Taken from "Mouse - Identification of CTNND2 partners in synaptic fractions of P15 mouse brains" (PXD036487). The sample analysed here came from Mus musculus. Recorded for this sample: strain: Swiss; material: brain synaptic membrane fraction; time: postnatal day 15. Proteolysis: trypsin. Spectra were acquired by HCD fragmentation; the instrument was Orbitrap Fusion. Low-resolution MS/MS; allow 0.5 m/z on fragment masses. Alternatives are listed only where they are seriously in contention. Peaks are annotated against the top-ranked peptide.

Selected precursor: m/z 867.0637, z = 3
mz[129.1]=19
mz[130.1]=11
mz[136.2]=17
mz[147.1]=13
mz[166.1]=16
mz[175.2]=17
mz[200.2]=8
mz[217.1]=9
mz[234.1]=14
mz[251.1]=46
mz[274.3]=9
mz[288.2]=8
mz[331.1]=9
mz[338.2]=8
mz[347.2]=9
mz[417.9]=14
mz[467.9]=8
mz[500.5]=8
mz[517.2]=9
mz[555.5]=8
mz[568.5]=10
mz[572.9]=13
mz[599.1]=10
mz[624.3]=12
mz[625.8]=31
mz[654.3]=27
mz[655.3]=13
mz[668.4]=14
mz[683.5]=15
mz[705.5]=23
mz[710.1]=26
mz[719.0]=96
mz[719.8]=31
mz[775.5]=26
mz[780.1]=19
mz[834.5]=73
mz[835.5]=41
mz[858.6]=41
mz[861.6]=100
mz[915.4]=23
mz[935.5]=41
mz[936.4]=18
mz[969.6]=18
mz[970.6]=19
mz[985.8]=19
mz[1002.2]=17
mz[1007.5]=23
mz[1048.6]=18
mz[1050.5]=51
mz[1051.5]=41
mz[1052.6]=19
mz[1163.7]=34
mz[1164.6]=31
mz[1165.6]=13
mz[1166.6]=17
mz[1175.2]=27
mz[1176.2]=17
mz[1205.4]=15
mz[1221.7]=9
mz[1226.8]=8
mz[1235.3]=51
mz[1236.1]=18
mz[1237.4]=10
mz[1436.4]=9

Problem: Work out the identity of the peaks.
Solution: 147.1 y1 +K | 347.2 y3 +SL | 624.3 y5 +NY | 834.5 y7 +PI | 935.5 y8 +T | 1050.5 y9 +D | 1163.7 y10 +L | 970.6 y17²⁺ | 1175.2 y21²⁺ | 251.1 b2 +IH | 338.2 b3 +S | 331.1 b6²⁺ +ANH | 568.5 b10²⁺ | 625.8 b11²⁺ +D | 654.3 b12²⁺ +G | 1436.4 b13 +E | 719.0 b13²⁺ | 775.5 b14²⁺ +L | 129.1 y1-H2O | 417.9 y7²⁺ or b11³⁺ | 136.2 imm Y | 835.5 y7 iso1 | 936.4 y8 iso1 | 1051.5 y9 iso1 | 1164.6 y10 iso1

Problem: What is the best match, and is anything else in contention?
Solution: IHSANHMDDNDGELDTPINYSLK [99%]

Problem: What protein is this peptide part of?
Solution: Adenomatous polyposis coli protein (Apc, Q61315), residues 1006 to 1028.

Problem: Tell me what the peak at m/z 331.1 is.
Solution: At m/z 331.1: b6²⁺, corresponding to the first 6 residues (IHSANH), charge 2+.